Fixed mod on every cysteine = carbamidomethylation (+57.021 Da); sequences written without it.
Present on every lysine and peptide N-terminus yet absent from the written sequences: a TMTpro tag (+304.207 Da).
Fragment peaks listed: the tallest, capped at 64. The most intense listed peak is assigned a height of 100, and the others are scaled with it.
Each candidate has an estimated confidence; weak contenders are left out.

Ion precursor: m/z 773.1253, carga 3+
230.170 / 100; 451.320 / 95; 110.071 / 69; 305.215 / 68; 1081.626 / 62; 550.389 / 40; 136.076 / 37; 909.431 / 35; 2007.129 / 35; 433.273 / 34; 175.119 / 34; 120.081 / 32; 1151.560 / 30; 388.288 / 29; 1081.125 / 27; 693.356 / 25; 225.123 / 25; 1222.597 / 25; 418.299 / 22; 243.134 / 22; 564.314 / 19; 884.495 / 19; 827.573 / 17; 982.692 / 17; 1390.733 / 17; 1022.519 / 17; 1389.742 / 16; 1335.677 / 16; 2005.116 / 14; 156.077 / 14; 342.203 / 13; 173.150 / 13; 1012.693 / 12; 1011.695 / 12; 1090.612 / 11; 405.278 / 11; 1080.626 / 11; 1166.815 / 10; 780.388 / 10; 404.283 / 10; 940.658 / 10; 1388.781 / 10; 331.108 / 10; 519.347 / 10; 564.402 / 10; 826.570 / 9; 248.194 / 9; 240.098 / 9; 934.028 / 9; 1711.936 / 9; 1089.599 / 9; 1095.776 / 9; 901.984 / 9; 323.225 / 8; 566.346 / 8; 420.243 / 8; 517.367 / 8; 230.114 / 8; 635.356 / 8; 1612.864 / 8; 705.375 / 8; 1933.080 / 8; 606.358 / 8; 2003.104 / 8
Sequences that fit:
#1 QMESELEALKVK - 0.99
Mods: only the fixed ones | Formula: C84[13C]21H180N18[15N]6O30S | Share of listed intensity explained: 37% | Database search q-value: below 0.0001 | Source protein: Serine/threonine-protein kinase MRCK beta (CDC42BPB, Q9Y5S2) | Position in protein: 656-667 | Order not fixed by the main ion series: none
Peak labels: {"y1": 451.320, "y2": 550.389, "y3": 982.692, "y4": 1095.776, "y5": 1166.815, "b1": 433.273, "b2": 564.314, "b3": 693.356, "b4": 780.388, "b5": 909.431, "b6": 1022.519, "b7": 1151.560, "b8": 1222.597, "b9": 1335.677, "b10++": 884.495, "b11++": 934.028, "a1": 405.278, "tag ion": 305.215}

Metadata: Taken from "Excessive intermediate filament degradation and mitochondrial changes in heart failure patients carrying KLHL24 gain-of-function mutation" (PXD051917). The sample is from Homo sapiens. Digestion of the proteins employed trypsin. For these measurements the instrument was Orbitrap Exploris 480 and fragmentation was done by HCD.